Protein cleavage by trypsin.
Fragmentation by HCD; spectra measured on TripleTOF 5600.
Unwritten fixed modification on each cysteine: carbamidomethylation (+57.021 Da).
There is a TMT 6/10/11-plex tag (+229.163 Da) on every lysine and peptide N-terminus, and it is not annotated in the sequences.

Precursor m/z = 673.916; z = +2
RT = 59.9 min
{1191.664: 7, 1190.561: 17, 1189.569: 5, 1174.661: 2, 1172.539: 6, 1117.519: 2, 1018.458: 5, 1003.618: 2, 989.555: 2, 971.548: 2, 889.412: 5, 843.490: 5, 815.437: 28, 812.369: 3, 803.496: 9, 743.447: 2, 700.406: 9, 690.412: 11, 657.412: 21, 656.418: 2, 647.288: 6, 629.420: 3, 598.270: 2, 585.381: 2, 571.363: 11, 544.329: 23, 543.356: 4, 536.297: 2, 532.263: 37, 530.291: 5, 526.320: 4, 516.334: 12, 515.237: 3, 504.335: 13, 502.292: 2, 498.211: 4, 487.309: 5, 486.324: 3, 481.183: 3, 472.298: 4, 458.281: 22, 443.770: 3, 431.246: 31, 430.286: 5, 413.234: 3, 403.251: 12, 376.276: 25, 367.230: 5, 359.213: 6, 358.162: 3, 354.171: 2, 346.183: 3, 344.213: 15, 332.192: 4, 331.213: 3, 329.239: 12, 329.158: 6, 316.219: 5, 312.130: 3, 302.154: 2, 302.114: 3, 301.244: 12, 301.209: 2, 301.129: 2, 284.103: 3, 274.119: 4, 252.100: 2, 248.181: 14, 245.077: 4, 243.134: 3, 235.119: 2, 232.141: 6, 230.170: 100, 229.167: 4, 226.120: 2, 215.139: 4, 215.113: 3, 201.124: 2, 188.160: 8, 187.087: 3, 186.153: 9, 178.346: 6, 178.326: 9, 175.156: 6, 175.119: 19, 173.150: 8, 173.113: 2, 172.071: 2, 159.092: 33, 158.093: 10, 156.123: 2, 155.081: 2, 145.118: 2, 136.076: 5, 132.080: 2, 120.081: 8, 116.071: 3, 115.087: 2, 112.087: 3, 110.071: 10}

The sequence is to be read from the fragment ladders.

The uncharged mass of the precursor at m/z 673.916 (2+) is 1345.817 Da.

y ladder as read from the C-terminus, with water plus a proton (19.018) as the base:
y1 376.276: +357.258 = K(+229.16)
y2 504.335: +128.059 = Q
y3 690.412: +186.077 = W
y4 803.496: +113.084 = L/I
y6 1003.618: +200.122 = perhaps L/I + S, or T + V (order unknown)
MH+ exceeds the last y ion by 343.21, corresponding to N with the terminal +229.16

b ions read from the N-terminal end; the starting point is a proton (1.007):
b1 344.213: +343.206 = N with the terminal +229.16
b2 431.246: +87.033 = S
b3 544.329: +113.083 = L/I
b4 657.412: +113.083 = L/I
b5 843.490: +186.078 = W
b6 971.548: +128.058 = Q
Mass difference, last b ion to MH+ minus H2O: 357.27 = K(+229.16)

Matched peptide: NSILWQK. Calculated mass: 1345.812 Da. The masses do not tell L from I, so that choice is not read from the ladders.

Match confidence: 0.99
Peak assignments:
159.09: imm(W)
230.17: whole tag
316.22: a(1)
344.21: b(1)
376.28: y(1)
403.25: a(2)
413.23: b(2)-H2O
431.25: b(2)
486.32: y(2)-H2O
487.31: y(2)-NH3
504.34: y(2)
516.33: a(3)
526.32: b(3)-H2O
544.33: b(3)
629.42: a(4)
657.41: b(4)
690.41: y(3)
803.50: y(4)
843.49: b(5)
971.55: b(6)
1003.62: y(6)
Apparently also in the isolation window: VELEDWNGR (2+), giving y(1) 175.12, y(2) 232.14, y(3) 346.18, b(2) 458.28, y(4) 532.26, b(3) 571.36, y(5) 647.29, b(4) 700.41, b(5) 815.44, y(7) 889.41, y(8) 1018.46